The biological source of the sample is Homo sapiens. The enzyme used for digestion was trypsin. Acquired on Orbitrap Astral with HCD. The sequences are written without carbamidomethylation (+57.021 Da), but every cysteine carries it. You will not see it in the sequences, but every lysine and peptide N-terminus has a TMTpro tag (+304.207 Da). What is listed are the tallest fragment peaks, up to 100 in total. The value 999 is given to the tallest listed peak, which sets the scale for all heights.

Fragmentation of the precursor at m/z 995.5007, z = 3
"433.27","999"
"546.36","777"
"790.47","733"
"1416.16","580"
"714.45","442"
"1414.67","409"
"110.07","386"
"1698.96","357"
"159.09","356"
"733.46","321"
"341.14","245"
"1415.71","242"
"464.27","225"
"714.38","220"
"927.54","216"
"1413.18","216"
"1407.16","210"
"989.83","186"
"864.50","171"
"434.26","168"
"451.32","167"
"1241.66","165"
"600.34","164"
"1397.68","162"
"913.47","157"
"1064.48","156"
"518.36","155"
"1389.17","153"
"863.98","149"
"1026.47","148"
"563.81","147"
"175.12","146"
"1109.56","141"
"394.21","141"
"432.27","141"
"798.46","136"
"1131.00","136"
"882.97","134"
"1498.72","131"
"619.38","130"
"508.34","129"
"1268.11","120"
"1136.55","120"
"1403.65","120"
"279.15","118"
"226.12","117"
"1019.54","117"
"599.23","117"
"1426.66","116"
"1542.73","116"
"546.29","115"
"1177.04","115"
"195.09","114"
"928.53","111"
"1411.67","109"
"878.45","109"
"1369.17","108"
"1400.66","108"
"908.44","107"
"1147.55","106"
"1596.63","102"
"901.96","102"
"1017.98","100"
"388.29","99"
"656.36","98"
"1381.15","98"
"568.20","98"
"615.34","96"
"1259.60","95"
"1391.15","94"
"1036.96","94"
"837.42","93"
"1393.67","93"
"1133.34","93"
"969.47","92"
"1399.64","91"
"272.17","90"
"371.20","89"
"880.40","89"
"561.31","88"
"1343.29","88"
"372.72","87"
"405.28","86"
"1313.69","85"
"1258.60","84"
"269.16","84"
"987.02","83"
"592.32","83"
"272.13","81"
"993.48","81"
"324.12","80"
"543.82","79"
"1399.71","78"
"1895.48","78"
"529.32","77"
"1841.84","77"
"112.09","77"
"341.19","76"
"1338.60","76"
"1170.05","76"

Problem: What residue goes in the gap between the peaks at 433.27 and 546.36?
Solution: A residue mass of 113.08, that of leucine or isoleucine (L/I), matches the observed gap of 113.09.

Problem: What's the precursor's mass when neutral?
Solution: Mass (neutral) 2983.480 Da, computed as (m/z − 1.00728) × 3.

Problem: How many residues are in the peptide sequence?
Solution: 22 residues in total.

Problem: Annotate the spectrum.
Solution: 451.32 (y1), 508.34 (y2), 733.46 (y4), 790.47 (y5), 927.54 (y6), 464.27 (y6++), 563.81 (y8++), 1241.66 (y9), 1415.71 (y11), 433.27 (b1), 546.36 (b2), 714.45 (b4), 1498.72 (b10), 619.38 (y3-NH3), 1268.11 (y21-NH3++), 1841.84 (b14-NH3), 1258.60 (b21-H2O++), 405.28 (a1), 518.36 (a2), 989.83 (parent-NH3+++), 341.14 (internal-PQD), 394.21 (internal-PAPQ), 599.23 (internal-PQDEE), 110.07 (imm. H), 159.09 (imm. W)

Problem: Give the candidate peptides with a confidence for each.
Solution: QLPAPQDEEWASSDAQHGPQGK
Estimated confidence: 99%

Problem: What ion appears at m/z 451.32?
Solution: The annotation at m/z 451.32 is y1, which stands for the last residue (K), charge 1+.